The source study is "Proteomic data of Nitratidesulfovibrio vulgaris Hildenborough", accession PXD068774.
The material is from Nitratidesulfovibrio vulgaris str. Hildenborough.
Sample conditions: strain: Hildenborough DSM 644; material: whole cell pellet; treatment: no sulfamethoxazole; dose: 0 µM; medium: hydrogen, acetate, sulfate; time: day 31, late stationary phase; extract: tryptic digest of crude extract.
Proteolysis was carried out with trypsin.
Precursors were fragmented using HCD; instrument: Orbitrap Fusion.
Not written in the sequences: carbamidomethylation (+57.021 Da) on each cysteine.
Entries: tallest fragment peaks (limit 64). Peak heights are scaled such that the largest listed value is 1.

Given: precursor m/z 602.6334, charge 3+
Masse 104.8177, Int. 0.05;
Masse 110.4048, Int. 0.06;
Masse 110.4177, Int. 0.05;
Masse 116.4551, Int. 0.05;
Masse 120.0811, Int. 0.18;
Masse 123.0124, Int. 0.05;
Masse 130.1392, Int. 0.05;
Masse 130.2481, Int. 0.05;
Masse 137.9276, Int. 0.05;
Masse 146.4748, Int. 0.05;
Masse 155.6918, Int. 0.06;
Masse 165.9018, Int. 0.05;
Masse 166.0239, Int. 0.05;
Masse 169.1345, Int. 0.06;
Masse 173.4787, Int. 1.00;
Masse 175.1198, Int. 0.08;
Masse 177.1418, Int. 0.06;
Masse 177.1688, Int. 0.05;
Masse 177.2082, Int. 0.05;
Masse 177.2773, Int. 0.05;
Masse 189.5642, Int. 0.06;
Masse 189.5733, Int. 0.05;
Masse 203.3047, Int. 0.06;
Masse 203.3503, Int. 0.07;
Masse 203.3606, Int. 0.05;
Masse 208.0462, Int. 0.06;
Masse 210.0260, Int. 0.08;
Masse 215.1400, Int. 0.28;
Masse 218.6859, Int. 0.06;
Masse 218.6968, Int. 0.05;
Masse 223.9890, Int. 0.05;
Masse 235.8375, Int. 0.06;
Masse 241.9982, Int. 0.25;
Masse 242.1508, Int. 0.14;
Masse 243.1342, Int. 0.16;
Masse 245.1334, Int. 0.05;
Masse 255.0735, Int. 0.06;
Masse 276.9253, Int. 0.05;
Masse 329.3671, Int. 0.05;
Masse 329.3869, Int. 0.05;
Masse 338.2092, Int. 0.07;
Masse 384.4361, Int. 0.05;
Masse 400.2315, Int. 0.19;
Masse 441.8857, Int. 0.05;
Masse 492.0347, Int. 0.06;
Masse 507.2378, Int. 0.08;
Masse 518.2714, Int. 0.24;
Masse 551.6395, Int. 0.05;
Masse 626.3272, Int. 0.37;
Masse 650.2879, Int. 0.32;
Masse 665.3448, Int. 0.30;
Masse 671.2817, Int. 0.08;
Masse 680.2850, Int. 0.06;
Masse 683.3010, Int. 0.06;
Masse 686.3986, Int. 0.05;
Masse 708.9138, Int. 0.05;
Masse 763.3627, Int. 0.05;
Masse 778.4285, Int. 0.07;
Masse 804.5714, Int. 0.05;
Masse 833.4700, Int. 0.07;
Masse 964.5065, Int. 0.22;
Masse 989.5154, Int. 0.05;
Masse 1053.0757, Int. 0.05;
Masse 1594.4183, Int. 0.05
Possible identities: {"LMTPAQQEELFGNTAR": "90%"}
Theoretical neutral mass: 1804.8778 Da; Mass error: +0.3 ppm; Intensity explained: 14%; Backbone bonds with an ion: 5 of 15; Source protein: Catalase (katA, Q72WJ8); Organism: Nitratidesulfovibrio vulgaris; Observed mass: 1804.878 Da
Fragment assignments: 120.0811 is Imm-F; 175.1198 is y1; 245.1334 is b2; 518.2714 is y5; 665.3448 is y6; 778.4285 is y7